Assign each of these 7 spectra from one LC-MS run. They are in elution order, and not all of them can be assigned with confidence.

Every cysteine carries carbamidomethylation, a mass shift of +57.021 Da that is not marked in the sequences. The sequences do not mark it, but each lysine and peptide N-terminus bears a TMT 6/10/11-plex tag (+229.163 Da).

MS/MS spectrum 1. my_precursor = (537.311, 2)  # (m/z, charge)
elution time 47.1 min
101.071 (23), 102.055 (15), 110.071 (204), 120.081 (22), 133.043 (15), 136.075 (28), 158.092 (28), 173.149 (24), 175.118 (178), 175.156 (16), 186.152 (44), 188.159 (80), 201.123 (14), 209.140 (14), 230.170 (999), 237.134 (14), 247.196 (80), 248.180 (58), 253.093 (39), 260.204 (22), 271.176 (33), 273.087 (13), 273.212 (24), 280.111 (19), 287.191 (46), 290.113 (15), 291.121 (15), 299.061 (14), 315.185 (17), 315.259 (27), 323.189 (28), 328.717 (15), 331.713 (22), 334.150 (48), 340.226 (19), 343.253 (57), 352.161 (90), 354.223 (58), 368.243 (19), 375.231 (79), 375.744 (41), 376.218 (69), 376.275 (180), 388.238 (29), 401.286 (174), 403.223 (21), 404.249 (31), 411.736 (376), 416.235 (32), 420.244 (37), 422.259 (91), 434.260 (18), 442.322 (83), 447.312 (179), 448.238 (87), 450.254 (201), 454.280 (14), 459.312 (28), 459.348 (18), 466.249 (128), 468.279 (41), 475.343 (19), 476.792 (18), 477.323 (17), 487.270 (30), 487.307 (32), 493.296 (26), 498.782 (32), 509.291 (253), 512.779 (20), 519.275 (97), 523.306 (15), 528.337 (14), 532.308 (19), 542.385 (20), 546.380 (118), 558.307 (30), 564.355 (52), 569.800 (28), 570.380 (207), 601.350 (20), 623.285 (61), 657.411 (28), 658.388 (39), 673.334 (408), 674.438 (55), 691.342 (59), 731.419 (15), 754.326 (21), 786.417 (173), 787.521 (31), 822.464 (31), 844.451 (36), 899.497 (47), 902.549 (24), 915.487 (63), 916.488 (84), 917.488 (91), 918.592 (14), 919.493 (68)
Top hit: GEAADLLR
Probability: 99%
Alternative assignments: none
Chemical formula: C43[13C]4H81N12[15N]O15
Bond coverage: 7 of 7
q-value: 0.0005
Peak assignments: 175.12 (y1+ +R), 401.29 (y3+ +LL), 658.39 (y6+ +AAD), 287.19 (b1+ +G), 416.24 (b2+ +E), 487.27 (b3+ +A), 558.31 (b4+ +A), 673.33 (b5+ +D), 786.42 (b6+ +L), 899.50 (b7+ +L), 158.09 (y1-NH3+), 271.18 (y2-NH3+), 388.24 (a2+), 102.06 (imm(E)), 230.17 (whole tag)

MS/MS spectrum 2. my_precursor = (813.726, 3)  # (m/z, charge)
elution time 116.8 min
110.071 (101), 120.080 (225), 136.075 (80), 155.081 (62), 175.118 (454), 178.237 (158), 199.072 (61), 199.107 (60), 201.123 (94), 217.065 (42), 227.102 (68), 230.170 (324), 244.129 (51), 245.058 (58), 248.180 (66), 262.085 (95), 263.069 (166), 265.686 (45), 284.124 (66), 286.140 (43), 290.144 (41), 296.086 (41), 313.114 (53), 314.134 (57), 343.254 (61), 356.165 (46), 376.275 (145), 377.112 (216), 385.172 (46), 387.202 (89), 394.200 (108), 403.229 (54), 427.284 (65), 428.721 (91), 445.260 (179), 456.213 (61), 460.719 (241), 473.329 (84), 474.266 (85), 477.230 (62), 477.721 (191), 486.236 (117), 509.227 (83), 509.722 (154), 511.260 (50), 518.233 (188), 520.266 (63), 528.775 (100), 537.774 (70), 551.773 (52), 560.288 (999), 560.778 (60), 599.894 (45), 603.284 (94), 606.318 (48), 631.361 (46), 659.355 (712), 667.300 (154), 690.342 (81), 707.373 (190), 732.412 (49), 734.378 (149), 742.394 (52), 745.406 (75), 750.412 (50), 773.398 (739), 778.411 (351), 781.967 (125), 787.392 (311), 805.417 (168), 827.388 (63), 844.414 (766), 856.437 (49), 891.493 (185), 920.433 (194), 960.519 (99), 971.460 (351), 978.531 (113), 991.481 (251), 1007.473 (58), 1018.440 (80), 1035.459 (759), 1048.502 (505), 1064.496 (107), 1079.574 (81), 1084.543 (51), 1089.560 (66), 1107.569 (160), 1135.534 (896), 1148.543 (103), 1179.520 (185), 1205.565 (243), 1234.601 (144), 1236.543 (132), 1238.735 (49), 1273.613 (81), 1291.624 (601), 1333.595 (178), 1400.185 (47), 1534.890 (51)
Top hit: SGADVNM(ox)DIGVSGFGPESAIDR
Probability: 99%
Alternative assignments: none
Chemical formula: C99[13C]4H164N27[15N]O38S
Bond coverage: 18 of 21
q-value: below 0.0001
Peak assignments: 175.12 (y1+ +R), 290.14 (y2+ +D), 403.23 (y3+ +I), 474.27 (y4+ +A), 690.34 (y6+ +ES), 787.39 (y7+ +P), 394.20 (y7++), 844.41 (y8+ +G), 991.48 (y9+ +F), 1048.50 (y10+ +G), 1135.53 (y11+ +S), 1234.60 (y12+ +V), 1291.62 (y13+ +G), 445.26 (b3+ +SGA), 560.29 (b4+ +D), 659.36 (b5+ +V), 773.40 (b6+ +N), 920.43 (b7+ +M(ox)), 1035.46 (b8+ +D), 1148.54 (b9+ +I), 1205.57 (b10+ +G), 827.39 (y8-NH3+), 1273.61 (y13-H2O+), 856.44 (b7-CH4SO+), 971.46 (b8-CH4SO+), 1018.44 (b8-NH3+), 1084.54 (b9-CH4SO+), 631.36 (a5+), 745.41 (a6+), 155.08 (GP internal), 199.11 (PE-CO internal), 227.10 (PE internal), 244.13 (GVS internal), 262.09 (NM(ox) internal), 263.07 (M(ox)D internal), 284.12 (GPE internal), 286.14 (ADV internal), 314.13 (PES internal), 377.11 (NM(ox)D internal), 385.17 (PESA internal), 120.08 (imm(F)), 230.17 (whole tag)

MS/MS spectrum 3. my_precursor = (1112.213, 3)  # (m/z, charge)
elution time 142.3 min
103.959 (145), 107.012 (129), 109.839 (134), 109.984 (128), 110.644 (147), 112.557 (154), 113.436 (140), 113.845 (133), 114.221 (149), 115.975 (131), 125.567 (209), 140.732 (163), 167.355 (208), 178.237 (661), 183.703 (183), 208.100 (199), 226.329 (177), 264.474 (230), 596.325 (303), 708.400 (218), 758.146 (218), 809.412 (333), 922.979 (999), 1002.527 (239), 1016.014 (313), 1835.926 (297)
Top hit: TCDIKDPSQNINWVVPEGGGGPAYNGM
Probability: 60%
Alternative assignments: none
Peak assignments: 596.33 (b6++), 809.41 (b10++), 922.98 (b12++ +IN), 1016.01 (b13++ +W)

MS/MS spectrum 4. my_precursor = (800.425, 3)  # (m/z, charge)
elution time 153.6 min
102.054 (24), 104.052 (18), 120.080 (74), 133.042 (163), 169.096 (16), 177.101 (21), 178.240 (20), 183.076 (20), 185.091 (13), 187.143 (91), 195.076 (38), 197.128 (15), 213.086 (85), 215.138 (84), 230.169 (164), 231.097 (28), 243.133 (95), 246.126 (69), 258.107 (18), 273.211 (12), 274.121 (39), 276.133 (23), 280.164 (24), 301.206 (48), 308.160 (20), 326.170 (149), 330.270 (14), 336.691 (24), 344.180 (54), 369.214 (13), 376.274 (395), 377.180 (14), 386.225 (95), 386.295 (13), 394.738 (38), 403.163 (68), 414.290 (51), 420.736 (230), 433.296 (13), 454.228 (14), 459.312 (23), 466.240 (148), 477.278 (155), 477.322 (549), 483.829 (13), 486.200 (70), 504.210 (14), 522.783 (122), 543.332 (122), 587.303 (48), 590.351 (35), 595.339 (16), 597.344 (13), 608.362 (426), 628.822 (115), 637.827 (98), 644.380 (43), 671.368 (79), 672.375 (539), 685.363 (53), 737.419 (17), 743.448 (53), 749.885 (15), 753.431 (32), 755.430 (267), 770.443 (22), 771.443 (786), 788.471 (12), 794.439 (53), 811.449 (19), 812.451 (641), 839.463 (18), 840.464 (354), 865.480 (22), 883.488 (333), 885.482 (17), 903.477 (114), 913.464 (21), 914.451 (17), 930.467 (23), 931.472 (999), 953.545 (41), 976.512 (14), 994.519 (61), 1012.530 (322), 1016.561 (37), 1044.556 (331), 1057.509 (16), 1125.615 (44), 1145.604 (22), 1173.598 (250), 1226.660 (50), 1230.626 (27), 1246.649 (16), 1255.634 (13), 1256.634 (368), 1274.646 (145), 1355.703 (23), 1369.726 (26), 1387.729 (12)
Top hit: ALEEVCIETIEAGFMTK
Probability: 99%
Alternative assignments: none
Chemical formula: C100[13C]8H177N21[15N]2O33S2
Bond coverage: 16 of 16
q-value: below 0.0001
Peak assignments: 376.27 (y1+ +K), 477.32 (y2+ +T), 608.36 (y3+ +M), 755.43 (y4+ +F), 812.45 (y5+ +G), 883.49 (y6+ +A), 1012.53 (y7+ +E), 1125.62 (y8+ +I), 1226.66 (y9+ +T), 1355.70 (y10+ +E), 301.21 (b1+ +A), 414.29 (b2+ +L), 543.33 (b3+ +E), 672.38 (b4+ +E), 771.44 (b5+ +V), 931.47 (b6+ +C), 1044.56 (b7+ +I), 1173.60 (b8+ +E), 1274.65 (b9+ +T), 1387.73 (b10+ +I), 459.31 (y2-H2O+), 590.35 (y3-H2O+), 737.42 (y4-H2O+), 369.21 (y4-H2O++), 794.44 (y5-H2O+), 865.48 (y6-H2O+), 994.52 (y7-H2O+), 753.43 (b5-H2O+), 913.46 (b6-H2O+), 1256.63 (b9-H2O+), 1369.73 (b10-H2O+), 273.21 (a1+), 386.30 (a2+), 644.38 (a4+), 743.45 (a5+), 903.48 (a6+), 1016.56 (a7+), 1145.60 (a8+), 1246.65 (a9+), 187.14 (TI-CO internal), 197.13 (TI-H2O internal), 213.09 (ET-H2O internal), 215.14 (TI internal), 231.10 (ET internal), 243.13 (LE internal), 246.13 (CI-CO internal), 258.11 (EAG internal), 274.12 (CI internal), 276.13 (AGF internal), 326.17 (IET-H2O internal), 344.18 (IET internal), 403.16 (CIE internal), 504.21 (CIET internal), 102.05 (imm(E)), 104.05 (imm(M)), 120.08 (imm(F)), 133.04 (imm(C(cam))), 230.17 (whole tag)

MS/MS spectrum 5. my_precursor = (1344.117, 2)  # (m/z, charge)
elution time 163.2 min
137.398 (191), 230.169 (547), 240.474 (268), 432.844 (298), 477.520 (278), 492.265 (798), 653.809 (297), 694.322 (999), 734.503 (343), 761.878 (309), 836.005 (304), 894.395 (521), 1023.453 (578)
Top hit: FDSDAEEVENQFVESIEEWR
Probability: 60%
Alternative assignments: none
Peak assignments: 492.27 (b2+ +FD), 694.32 (b4+ +SD), 894.40 (b6+ +AE), 1023.45 (b7+ +E), 230.17 (whole tag)

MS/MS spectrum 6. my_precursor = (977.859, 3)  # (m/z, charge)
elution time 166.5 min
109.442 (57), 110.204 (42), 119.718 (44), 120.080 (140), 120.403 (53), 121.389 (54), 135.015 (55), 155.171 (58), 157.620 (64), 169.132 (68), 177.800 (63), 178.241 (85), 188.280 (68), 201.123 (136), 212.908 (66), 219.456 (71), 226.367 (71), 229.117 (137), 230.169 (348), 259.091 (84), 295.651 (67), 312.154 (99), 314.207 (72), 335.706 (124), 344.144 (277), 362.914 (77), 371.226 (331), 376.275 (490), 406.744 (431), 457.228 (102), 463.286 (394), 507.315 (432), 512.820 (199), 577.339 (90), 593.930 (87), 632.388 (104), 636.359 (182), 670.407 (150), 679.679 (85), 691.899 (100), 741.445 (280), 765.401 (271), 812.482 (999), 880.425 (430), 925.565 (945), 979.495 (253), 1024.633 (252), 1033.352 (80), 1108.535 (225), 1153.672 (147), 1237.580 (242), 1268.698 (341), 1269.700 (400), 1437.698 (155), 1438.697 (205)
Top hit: VNLNAALVEDIISLEEVDEEMK
Probability: 99%
Alternative assignments: none
Chemical formula: C122[13C]8H217N27[15N]2O44S
Bond coverage: 16 of 21
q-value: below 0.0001
Peak assignments: 376.28 (y1+ +K), 507.32 (y2+ +M), 636.36 (y3+ +E), 765.40 (y4+ +E), 880.43 (y5+ +D), 979.50 (y6+ +V), 1108.54 (y7+ +E), 1237.58 (y8+ +E), 1437.70 (y10+ +SL), 670.41 (b4+), 741.45 (b5+ +A), 812.48 (b6+ +A), 925.57 (b7+ +L), 1024.63 (b8+ +V), 1153.67 (b9+ +E), 1268.70 (b10+ +D), 201.12 (IS internal), 229.12 (VE internal), 259.09 (EE internal), 314.21 (IIS internal), 344.14 (VED internal), 457.23 (LVED internal), 230.17 (whole tag), 1269.70 (b10+ 13C), 1438.70 (y10+ 13C)

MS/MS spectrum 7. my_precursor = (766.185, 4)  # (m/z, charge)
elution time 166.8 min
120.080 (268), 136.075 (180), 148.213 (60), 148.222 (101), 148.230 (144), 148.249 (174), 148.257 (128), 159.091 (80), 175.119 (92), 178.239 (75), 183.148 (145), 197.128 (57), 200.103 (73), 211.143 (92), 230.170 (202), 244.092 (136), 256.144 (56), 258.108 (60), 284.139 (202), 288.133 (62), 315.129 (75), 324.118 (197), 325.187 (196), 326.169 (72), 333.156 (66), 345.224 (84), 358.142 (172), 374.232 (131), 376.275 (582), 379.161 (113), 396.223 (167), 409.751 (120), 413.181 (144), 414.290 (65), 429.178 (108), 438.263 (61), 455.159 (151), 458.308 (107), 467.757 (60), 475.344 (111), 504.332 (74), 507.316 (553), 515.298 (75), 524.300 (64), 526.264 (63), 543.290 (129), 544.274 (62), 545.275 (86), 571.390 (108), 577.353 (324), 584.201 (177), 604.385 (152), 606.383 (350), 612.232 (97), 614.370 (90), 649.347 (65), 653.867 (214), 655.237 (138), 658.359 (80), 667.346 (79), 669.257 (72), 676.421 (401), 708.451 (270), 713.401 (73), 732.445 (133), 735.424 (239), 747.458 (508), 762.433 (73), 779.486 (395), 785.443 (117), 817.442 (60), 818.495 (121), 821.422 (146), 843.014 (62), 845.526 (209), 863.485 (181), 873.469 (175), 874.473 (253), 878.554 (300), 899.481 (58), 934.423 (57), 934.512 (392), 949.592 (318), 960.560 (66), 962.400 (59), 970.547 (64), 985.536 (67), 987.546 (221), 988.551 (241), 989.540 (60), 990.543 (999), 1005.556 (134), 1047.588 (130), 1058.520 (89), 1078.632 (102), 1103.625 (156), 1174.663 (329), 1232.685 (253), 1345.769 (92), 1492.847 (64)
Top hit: LAYVAAGDLAPINAFIGGLAAQEVMK
Probability: 99%
Alternative assignments: none
Chemical formula: C135[13C]8H231N31[15N]2O38S
Bond coverage: 18 of 25
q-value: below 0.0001
Peak assignments: 376.28 (y1+ +K), 507.32 (y2+ +M), 606.38 (y3+ +V), 735.42 (y4+ +E), 863.49 (y5+ +Q), 934.51 (y6+ +A), 1005.56 (y7+ +A), 1232.69 (y10+ +GGL), 1345.77 (y11+ +I), 1492.85 (y12+ +F), 414.29 (b2+ +LA), 577.35 (b3+ +Y), 676.42 (b4+ +V), 747.46 (b5+ +A), 818.50 (b6+ +A), 990.54 (b8+ +GD), 1103.63 (b9+ +L), 1174.66 (b10+ +A), 987.55 (y7-H2O+), 183.15 (PI-CO internal), 200.10 (AQ internal), 211.14 (PI internal), 244.09 (AGD internal), 258.11 (QE internal), 315.13 (AAGD internal), 325.19 (PIN internal), 333.16 (NAF internal), 396.22 (APIN internal), 543.29 (PINAF internal), 120.08 (imm(F)), 136.08 (imm(Y)), 230.17 (whole tag), 988.55 (y7-H2O+ 13C)

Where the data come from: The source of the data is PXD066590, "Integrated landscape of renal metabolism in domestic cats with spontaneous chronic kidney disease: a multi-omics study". Source species: Felis catus. Recorded for this sample: material: kidney cortex. Digested with trypsin. MS instrument: Orbitrap Fusion Lumos.